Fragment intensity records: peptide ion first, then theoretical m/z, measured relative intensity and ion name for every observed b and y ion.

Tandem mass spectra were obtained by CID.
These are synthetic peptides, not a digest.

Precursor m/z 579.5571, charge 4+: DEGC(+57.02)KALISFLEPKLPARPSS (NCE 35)
[193.082, 1] = y2, [223.622, 1] = y4²⁺, [245.077, 7] = b2, [259.140, 1] = y5²⁺, [285.840, 1] = y8³⁺,
[290.135, 1] = y3, [295.616, 1] = b5²⁺, [302.098, 1] = b3, [307.666, 13] = y6²⁺, [318.191, 1] = y9³⁺,
[331.134, 1] = b6²⁺, [361.205, 1] = y10³⁺, [387.676, 7] = b7²⁺, [398.900, 2] = y11³⁺, [428.256, 1] = y8²⁺,
[446.236, 2] = y4, [462.129, 3] = b4, [476.933, 40] = y13³⁺, [487.734, 10] = b9²⁺, [514.628, 17] = y14³⁺,
[517.273, 6] = y5, [530.273, 4] = b14³⁺, [541.304, 14] = y10²⁺, [552.322, 14] = y15³⁺, [561.268, 21] = b10²⁺,
[567.968, 4] = b15³⁺, [590.224, 2] = b5, [597.846, 34] = y11²⁺, [600.318, 1] = b16³⁺, [614.326, 19] = y6,
[617.810, 5] = b11²⁺, [618.700, 5] = y17³⁺, [661.261, 7] = b6, [671.380, 48] = y12²⁺, [682.332, 5] = b12²⁺,
[708.382, 1] = b19³⁺, [714.896, 100] = y13²⁺, [727.410, 2] = y7, [734.065, 2] = y20³⁺, [737.393, 5] = b20³⁺,
[771.438, 47] = y14²⁺, [774.345, 33] = b7, [794.906, 15] = b14²⁺, [827.980, 5] = y15²⁺, [851.448, 21] = b15²⁺,
[855.505, 1] = y8, [863.499, 1] = y16²⁺, [887.429, 11] = b8, [927.546, 1] = y17²⁺, [935.493, 1] = b17²⁺,
[952.557, 1] = y9, [974.461, 3] = b9, [1007.561, 1] = y18²⁺, [1013.543, 1] = b18²⁺, [1081.600, 1] = y10,
[1105.586, 1] = b20²⁺, [1121.530, 1] = b10, [1234.614, 1] = b11, [1363.656, 1] = b12

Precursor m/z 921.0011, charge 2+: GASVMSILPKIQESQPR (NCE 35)
[272.172, 1] = y2, [315.166, 1] = b4, [400.230, 1] = y3, [446.207, 1] = b5, [487.262, 5] = y4,
[492.781, 1] = b10²⁺, [493.275, 3] = y8²⁺, [533.239, 1] = b6, [541.801, 3] = y9²⁺, [549.323, 1] = b11²⁺,
[598.343, 2] = y10²⁺, [613.352, 1] = b12²⁺, [616.305, 2] = y5, [646.323, 1] = b7, [654.885, 1] = y11²⁺,
[698.401, 2] = y12²⁺, [721.390, 1] = b14²⁺, [744.363, 7] = y6, [759.407, 1] = b8, [763.922, 4] = y13²⁺,
[785.419, 1] = b15²⁺, [813.456, 3] = y14²⁺, [833.945, 1] = b16²⁺, [857.448, 10] = y7, [892.490, 1] = y16²⁺,
[984.555, 1] = b10, [985.543, 3] = y8, [1082.595, 100] = y9, [1097.639, 3] = b11, [1195.679, 38] = y10,
[1225.697, 1] = b12, [1308.763, 7] = y11, [1354.740, 2] = b13, [1395.795, 9] = y12, [1441.772, 1] = b14,
[1526.836, 4] = y13, [1569.830, 1] = b15, [1625.904, 1] = y14, [1666.883, 1] = b16

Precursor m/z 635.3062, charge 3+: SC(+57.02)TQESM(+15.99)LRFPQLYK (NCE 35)
[212.134, 1] = y3²⁺, [248.070, 5] = b2, [276.163, 1] = y4²⁺, [310.176, 1] = y2, [349.118, 1] = b3,
[398.224, 1] = y6²⁺, [423.260, 1] = y3, [476.274, 1] = y7²⁺, [477.176, 1] = b4, [532.816, 3] = y8²⁺,
[551.319, 1] = y4, [555.239, 1] = b9²⁺, [606.334, 11] = y9²⁺, [628.774, 1] = b10²⁺, [648.372, 1] = y5,
[649.850, 12] = y10²⁺, [693.251, 1] = b6, [714.371, 19] = y11²⁺, [741.329, 1] = b12²⁺, [778.401, 24] = y12²⁺,
[795.440, 1] = y6, [797.871, 3] = b13²⁺, [828.924, 100] = y13²⁺, [840.286, 1] = b7, [879.403, 1] = b14²⁺,
[908.940, 1] = y14²⁺, [951.541, 1] = y7, [953.370, 1] = b8, [1064.625, 1] = y8, [1109.471, 1] = b9,
[1256.540, 1] = b10